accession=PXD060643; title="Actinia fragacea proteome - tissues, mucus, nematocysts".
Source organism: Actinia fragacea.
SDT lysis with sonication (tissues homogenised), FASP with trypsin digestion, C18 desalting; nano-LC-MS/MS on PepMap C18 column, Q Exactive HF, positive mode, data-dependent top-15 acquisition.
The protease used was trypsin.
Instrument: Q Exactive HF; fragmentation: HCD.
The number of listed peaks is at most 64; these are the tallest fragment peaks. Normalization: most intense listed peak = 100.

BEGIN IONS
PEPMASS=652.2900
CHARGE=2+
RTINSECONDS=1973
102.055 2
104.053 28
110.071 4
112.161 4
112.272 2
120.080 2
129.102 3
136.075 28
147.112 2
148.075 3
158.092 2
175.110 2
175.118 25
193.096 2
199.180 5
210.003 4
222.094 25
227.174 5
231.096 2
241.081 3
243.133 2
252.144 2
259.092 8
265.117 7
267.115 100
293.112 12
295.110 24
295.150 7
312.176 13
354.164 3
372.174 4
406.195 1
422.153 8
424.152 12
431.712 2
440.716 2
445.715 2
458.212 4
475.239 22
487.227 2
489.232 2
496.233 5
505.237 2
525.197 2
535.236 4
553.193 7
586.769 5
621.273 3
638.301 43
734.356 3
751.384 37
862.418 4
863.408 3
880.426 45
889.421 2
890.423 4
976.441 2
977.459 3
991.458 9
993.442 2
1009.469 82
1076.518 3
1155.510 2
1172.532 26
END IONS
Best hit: MYEELYYHR
Probability: 0.99
Modified residues: none
Calculated mass: 1302.5703 Da
Precursor error: -3.7 ppm
Intensity explained: 88%
Bond coverage: 8 of 8
Order not fixed by the main ion series: none
Peak assignments: immonium E (102.055); immonium M (104.053); immonium H (110.071); immonium Y (136.075); y1-NH3+ (158.092); y1+ (175.118); internal EE-CO (231.096); internal EE-H2O (241.081); internal EL (243.133); internal EE (259.092); internal YE-CO (265.117); a2+ (267.115); internal YE (293.112); b2+ (295.110); y2-NH3+ (295.150); y2+ (312.176); internal EEL-H2O (354.164); internal EEL (372.174); internal ELY (406.195); internal YEE (422.153); b3+ (424.152); y6-H2O++ (431.712); y6++ (440.716); y3-NH3+ (458.212); y3+ (475.239); y7-H2O++ (496.233); y7++ (505.237); a4+ (525.197); internal YEEL (535.236); b4+ (553.193); y8++ (586.769); y4-NH3+ (621.273); y4+ (638.301); y5-NH3+ (734.356); y5+ (751.384); y6-H2O+ (862.418); y6-NH3+ (863.408); y6+ (880.426); y7-H2O+ (991.458); y7+ (1009.469); y8-NH3+ (1155.510); y8+ (1172.532)